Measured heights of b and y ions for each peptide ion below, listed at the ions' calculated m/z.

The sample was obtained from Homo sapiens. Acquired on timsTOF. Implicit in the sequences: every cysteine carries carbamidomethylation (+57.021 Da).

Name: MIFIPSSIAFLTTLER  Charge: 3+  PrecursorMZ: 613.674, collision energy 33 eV
245.132 31 b2
304.162 20 y2
392.200 40 b3
417.246 40 y3
505.284 27 b4
518.293 62 y4
619.341 56 y5
619.343 80 y11++
667.869 84 y12++
689.369 39 b6
724.411 44 y13++
732.425 100 y6
776.401 32 b7
879.493 87 y7
889.485 33 b8
950.531 41 y8
960.522 26 b9
1107.591 37 b10
1150.647 31 y10
1237.679 31 y11
1334.731 20 y12

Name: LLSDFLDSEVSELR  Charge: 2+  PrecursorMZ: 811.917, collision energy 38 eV
227.175 89 b2
288.203 17 y2
314.207 45 b3
417.246 43 y3
429.234 30 b4
504.278 44 y4
576.303 95 b5
603.346 14 y5
689.387 55 b6
732.389 52 y6
804.414 100 b7
819.421 53 y7
891.446 21 b8
934.448 55 y8
1020.488 24 b9
1047.532 51 y9
1119.557 27 b10
1194.600 12 y10
1206.589 16 b11
1309.627 17 y11
1396.659 25 y12
1448.716 19 b13

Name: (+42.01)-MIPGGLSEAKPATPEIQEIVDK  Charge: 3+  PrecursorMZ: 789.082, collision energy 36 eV
262.140 27 y2
287.142 10 b2
302.171 36 y5++
361.208 24 y3
422.742 29 y7++
441.217 12 b4
474.292 13 y4
487.264 10 y8++
498.238 12 b5
535.790 28 y9++
562.294 18 b11++
586.314 25 y10++
603.335 25 y5
611.322 14 b6
670.359 15 y12++
696.863 19 b14++
731.393 7 y6
769.925 19 y14++
834.446 25 y15++
844.477 26 y7
877.962 38 y16++
934.504 21 y17++
946.477 7 b18++
963.015 30 y18++
991.526 65 y19++
1003.019 10 b19++
1040.052 100 y20++
1070.573 17 y9
1339.710 20 y12
1392.719 10 b14
1538.842 15 y14

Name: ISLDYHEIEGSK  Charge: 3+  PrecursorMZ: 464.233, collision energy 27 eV
481.733 46 y8++
533.293 21 y5
539.246 44 y9++
595.788 45 y10++
639.304 100 y11++
662.336 30 y6
799.394 49 y7
858.399 22 b7
962.458 27 y8
1077.485 31 y9

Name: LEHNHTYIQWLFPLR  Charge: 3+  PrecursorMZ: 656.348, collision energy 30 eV
380.193 64 b3
385.256 28 y3
448.206 100 b7++
494.236 81 b4
504.749 35 b8++
532.324 78 y4
568.778 71 b9++
631.295 45 b5
645.408 74 y5
661.817 85 b10++
737.404 71 y11++
831.488 77 y6
862.955 37 y13++
895.406 33 b7
959.546 75 y7
1008.490 67 b8
1072.630 45 y8
1136.548 34 b9
1336.741 27 y10

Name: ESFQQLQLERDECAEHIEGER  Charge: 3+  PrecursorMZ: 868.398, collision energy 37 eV
603.310 66 y5
733.352 45 b6
740.369 39 y6
750.828 100 y12++
869.411 87 y7
871.892 93 y14++
935.921 74 y15++
974.494 37 b8
992.463 80 y16++
1000.942 28 b16++
1056.492 26 y17++
1057.484 50 b17++
1120.522 29 y18++
1374.665 50 b11

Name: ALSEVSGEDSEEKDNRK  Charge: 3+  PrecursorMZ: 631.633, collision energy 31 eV
395.214 8 y6++
401.203 8 b4
417.257 5 y3
500.271 7 b5
503.252 11 y8++
532.284 14 y4
560.765 16 y9++
587.304 8 b6
625.286 3 y10++
653.797 15 y11++
660.379 8 y5
697.313 49 y12++
746.847 62 y13++
789.421 8 y6
811.369 46 y14++
854.885 100 y15++
911.427 15 y16++
918.464 6 y7
1005.496 11 y8
1120.523 9 y9
1306.587 9 y11
1393.619 5 y12

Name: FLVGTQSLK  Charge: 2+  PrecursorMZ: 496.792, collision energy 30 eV
261.160 36 b2
347.229 14 y3
475.287 14 y4
518.297 18 b5
576.335 12 y5
633.357 65 y6
732.425 100 y7
733.388 8 b7
845.509 27 y8
846.472 21 b8

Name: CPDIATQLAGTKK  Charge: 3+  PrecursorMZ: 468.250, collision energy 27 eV
275.208 73 y2
373.118 85 b3
376.255 78 y3
433.277 85 y4
459.274 86 y9++
486.202 69 b4
504.314 100 y5
557.239 56 b5
617.398 40 y6
786.345 55 b7

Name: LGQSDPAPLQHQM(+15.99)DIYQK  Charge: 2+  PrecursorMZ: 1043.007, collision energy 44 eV
299.171 100 b3
501.230 55 b5
551.319 47 y4
666.346 52 y5
669.320 25 b7
879.457 38 b9
1144.575 37 b11
1416.694 45 y11
1419.669 37 b13

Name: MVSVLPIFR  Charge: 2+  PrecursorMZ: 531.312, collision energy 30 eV
318.148 55 b3
417.217 18 b4
532.324 98 y4
645.408 67 y5
744.477 30 y6
831.509 100 y7
930.577 25 y8

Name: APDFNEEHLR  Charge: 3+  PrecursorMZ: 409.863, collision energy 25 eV
288.203 41 y2
399.199 100 y6++
425.262 33 y3
472.733 46 y7++
530.246 82 y8++
554.305 31 y4
578.773 45 y9++
683.347 24 y5
797.390 40 y6
944.458 31 y7
1059.485 28 y8

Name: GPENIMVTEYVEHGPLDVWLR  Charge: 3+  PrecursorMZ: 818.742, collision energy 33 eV
511.251 100 b5
642.292 86 b6
688.378 73 y5
741.360 20 b7
750.345 73 b13++
806.910 74 y13++
857.433 19 y14++
883.925 96 b16++
898.515 42 y7
906.968 52 y15++
972.488 47 y16++
1029.030 67 y17++
1086.051 62 y18++
1150.573 47 y19++